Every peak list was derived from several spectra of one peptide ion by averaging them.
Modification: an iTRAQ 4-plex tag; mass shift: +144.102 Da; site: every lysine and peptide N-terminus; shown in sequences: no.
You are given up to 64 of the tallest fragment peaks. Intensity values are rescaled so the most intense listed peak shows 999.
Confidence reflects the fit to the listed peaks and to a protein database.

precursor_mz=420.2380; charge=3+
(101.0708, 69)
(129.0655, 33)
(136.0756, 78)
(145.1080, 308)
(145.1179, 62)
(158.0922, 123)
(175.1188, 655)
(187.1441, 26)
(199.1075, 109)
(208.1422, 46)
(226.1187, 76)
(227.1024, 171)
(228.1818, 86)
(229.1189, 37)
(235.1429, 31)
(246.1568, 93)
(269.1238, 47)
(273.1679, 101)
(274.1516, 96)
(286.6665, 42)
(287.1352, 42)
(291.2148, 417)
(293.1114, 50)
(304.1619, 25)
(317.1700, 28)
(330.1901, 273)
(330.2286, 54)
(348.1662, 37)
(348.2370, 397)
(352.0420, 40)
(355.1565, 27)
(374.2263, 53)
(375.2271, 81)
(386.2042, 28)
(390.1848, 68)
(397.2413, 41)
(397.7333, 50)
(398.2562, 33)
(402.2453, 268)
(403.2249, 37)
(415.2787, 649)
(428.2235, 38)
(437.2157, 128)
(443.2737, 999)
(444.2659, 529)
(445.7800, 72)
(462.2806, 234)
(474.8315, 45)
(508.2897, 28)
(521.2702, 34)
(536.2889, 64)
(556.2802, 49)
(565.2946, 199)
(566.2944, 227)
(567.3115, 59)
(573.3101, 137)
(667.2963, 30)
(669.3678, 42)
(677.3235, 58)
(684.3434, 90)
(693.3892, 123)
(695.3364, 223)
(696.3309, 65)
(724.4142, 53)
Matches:
#1 QGLPEQNGK, probability 0.99
Modifications: only the fixed ones; Elemental formula: C48[13C]6H91N15[15N]2O17; Share of listed intensity explained: 50%; Bond coverage: 7 of 8; Species: Arabidopsis thaliana
Matched peaks:
(101.0708, 69) (Q immonium)
(129.0655, 33) (unassigned)
(136.0756, 78) (unassigned)
(145.1080, 308) (whole tag)
(145.1179, 62) (unassigned)
(158.0922, 123) (unassigned)
(175.1188, 655) (unassigned)
(187.1441, 26) (unassigned)
(199.1075, 109) (unassigned)
(208.1422, 46) (unassigned)
(226.1187, 76) (unassigned)
(227.1024, 171) (unassigned)
(228.1818, 86) (unassigned)
(229.1189, 37) (unassigned)
(235.1429, 31) (unassigned)
(246.1568, 93) (unassigned)
(269.1238, 47) (unassigned)
(273.1679, 101) (b1)
(274.1516, 96) (unassigned)
(286.6665, 42) (unassigned)
(287.1352, 42) (unassigned)
(291.2148, 417) (y1)
(293.1114, 50) (unassigned)
(304.1619, 25) (unassigned)
(317.1700, 28) (unassigned)
(330.1901, 273) (b2)
(330.2286, 54) (y2-H2O)
(348.1662, 37) (unassigned)
(348.2370, 397) (y2)
(352.0420, 40) (unassigned)
(355.1565, 27) (int. PEQ)
(374.2263, 53) (unassigned)
(375.2271, 81) (unassigned)
(386.2042, 28) (unassigned)
(390.1848, 68) (unassigned)
(397.2413, 41) (unassigned)
(397.7333, 50) (unassigned)
(398.2562, 33) (unassigned)
(402.2453, 268) (unassigned)
(403.2249, 37) (unassigned)
(415.2787, 649) (a3)
(428.2235, 38) (unassigned)
(437.2157, 128) (unassigned)
(443.2737, 999) (b3)
(444.2659, 529) (y3-H2O)
(445.7800, 72) (unassigned)
(462.2806, 234) (y3)
(474.8315, 45) (unassigned)
(508.2897, 28) (unassigned)
(521.2702, 34) (unassigned)
(536.2889, 64) (unassigned)
(556.2802, 49) (unassigned)
(565.2946, 199) (unassigned)
(566.2944, 227) (unassigned)
(567.3115, 59) (unassigned)
(573.3101, 137) (y4-NH3)
(667.2963, 30) (unassigned)
(669.3678, 42) (b5)
(677.3235, 58) (unassigned)
(684.3434, 90) (unassigned)
(693.3892, 123) (unassigned)
(695.3364, 223) (unassigned)
(696.3309, 65) (unassigned)
(724.4142, 53) (unassigned)

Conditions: Species sampled: Arabidopsis thaliana. Dissociation method: HCD.